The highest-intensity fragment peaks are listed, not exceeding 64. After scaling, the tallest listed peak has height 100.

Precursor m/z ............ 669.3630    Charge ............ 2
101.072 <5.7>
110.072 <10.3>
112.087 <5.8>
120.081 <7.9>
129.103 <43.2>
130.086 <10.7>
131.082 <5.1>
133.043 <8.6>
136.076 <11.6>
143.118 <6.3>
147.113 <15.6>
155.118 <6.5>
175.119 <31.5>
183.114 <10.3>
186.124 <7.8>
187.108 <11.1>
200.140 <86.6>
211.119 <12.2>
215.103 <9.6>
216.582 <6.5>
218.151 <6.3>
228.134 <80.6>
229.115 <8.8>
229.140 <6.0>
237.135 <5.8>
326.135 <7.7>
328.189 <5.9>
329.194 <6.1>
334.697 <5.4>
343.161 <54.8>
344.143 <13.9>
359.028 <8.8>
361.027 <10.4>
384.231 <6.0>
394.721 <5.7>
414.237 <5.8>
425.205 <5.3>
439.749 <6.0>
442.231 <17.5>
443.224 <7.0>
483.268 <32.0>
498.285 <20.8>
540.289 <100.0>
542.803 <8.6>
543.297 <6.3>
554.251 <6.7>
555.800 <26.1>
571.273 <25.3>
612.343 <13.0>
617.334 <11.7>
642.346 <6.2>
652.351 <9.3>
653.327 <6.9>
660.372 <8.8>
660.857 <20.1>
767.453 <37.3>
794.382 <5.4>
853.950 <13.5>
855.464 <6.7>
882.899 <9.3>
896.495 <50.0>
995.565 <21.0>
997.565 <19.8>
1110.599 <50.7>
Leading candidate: NLDVEVKGPGPGR - 0.99
PTMs: none; Calculated monoisotopic mass: 1336.7099 Da; Error: +1.1 ppm; Bond coverage: 10 of 12; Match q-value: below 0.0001; Precursor neutral mass: 1336.711 Da
Matched peaks: {"112.09": "R-NH3 immonium", "175.12": "y1+", "186.12": "int KG", "187.11": "int DV-CO", "200.14": "a2+", "215.10": "int DV", "228.13": "b2+", "229.14": "b2+ M+1", "326.14": "b3-NH3+", "328.19": "int LDV", "329.19": "y3+", "334.70": "y7++", "343.16": "b3+", "344.14": "int DVE", "384.23": "y8++", "414.24": "a4+", "425.21": "b4-NH3+", "439.75": "y9-H2O++", "442.23": "b4+", "483.27": "y5+", "498.29": "y10++", "540.29": "y6+", "554.25": "b5-NH3+", "555.80": "y11++", "571.27": "b5+", "612.34": "y12++", "660.86": "p-NH3++", "767.45": "y8+", "855.46": "b8+", "896.50": "y9+", "995.57": "y10+", "1110.60": "y11+"}

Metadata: enzyme=trypsin. Spectra were acquired by HCD fragmentation; the instrument was Q Exactive HF-X.